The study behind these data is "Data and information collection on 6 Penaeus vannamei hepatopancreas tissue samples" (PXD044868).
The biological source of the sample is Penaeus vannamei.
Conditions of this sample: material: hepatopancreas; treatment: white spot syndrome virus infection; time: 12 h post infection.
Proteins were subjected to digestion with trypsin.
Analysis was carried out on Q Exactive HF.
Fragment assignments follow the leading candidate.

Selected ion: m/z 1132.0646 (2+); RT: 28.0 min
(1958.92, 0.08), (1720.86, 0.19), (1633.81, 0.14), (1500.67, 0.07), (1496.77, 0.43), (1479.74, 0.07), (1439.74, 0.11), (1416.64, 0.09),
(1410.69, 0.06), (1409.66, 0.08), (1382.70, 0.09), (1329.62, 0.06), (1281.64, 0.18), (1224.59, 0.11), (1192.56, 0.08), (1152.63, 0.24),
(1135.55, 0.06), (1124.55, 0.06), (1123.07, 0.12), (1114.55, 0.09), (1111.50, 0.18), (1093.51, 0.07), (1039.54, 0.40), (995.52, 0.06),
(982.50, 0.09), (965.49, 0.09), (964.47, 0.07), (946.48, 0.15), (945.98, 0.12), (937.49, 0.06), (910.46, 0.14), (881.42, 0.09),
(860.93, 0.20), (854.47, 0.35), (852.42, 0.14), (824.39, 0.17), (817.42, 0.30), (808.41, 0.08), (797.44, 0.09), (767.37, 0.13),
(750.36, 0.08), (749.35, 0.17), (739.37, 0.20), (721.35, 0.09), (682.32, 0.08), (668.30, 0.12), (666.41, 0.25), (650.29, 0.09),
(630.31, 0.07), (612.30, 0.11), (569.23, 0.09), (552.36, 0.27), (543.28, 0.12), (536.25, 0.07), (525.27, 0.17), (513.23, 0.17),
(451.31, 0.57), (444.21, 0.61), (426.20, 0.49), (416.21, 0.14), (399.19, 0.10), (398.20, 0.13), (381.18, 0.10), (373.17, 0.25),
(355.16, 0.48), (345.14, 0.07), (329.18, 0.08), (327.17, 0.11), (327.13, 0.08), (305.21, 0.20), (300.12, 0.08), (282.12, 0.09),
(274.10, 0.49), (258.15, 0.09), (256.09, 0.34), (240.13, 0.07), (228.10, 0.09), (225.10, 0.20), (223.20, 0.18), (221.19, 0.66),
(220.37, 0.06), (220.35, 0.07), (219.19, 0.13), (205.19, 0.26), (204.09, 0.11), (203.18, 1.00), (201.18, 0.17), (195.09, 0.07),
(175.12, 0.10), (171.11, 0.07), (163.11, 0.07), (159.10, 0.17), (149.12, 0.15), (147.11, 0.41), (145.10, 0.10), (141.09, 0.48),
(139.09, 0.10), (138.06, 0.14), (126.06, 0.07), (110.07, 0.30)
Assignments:
| m/z | ion |
|---|---|
| 110.07 | imm. H |
| 171.11 | VA internal |
| 195.09 | HG internal |
| 225.10 | SH internal |
| 240.13 | GTV-H2O internal |
| 256.09 | b3-H2O |
| 258.15 | GTV internal |
| 274.10 | b3 |
| 282.12 | SHG internal |
| 329.18 | GTVA internal |
| 345.14 | GGTE internal |
| 355.16 | b4-H2O |
| 373.17 | b4 |
| 416.21 | a5 |
| 426.20 | b5-H2O |
| 444.21 | b5 |
| 451.31 | y1 |
| 525.27 | b6-H2O |
| 543.28 | b6 |
| 552.36 | y2 |
| 612.30 | b7-H2O |
| 630.31 | b7 |
| 666.41 | y3 |
| 739.37 | a8 |
| 749.35 | b8-H2O |
| 767.37 | b8 |
| 797.44 | y4 |
| 808.41 | y13-H2O²⁺ |
| 817.42 | y13²⁺ |
| 824.39 | b9 |
| 852.42 | y14-NH3²⁺ |
| 854.47 | y5 |
| 860.93 | y14²⁺ |
| 881.42 | b10 |
| 910.46 | y15²⁺ |
| 945.98 | y16²⁺ |
| 946.48 | y16²⁺+i |
| 964.47 | b11-H2O |
| 965.49 | y6-NH3 |
| 995.52 | y17²⁺ |
| 1039.54 | y7 |
| 1093.51 | b12-H2O |
| 1111.50 | b12 |
| 1123.07 | prec-H2O²⁺ |
| 1152.63 | y8 |
| 1224.59 | b13 |
| 1382.70 | y10 |
| 1409.66 | b15 |
| 1439.74 | y11 |
| 1479.74 | y12-NH3 |
| 1496.77 | y12 |
| 1633.81 | y13 |
| 1720.86 | y14 |
Proposed peptide: DGTVAVSHGGTELGQGMNTK[iTRAQ8plex]
Reliability: secure, 99%
Theoretical neutral mass: 2262.1217 Da | Error: -3.1 ppm | Matched intensity: 59% | Backbone bonds with an ion: 15 of 19 | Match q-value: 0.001 | Measured neutral mass: 2262.115 Da | Order not shown by the fragments: D1-T3, T11-E12, G14-Q15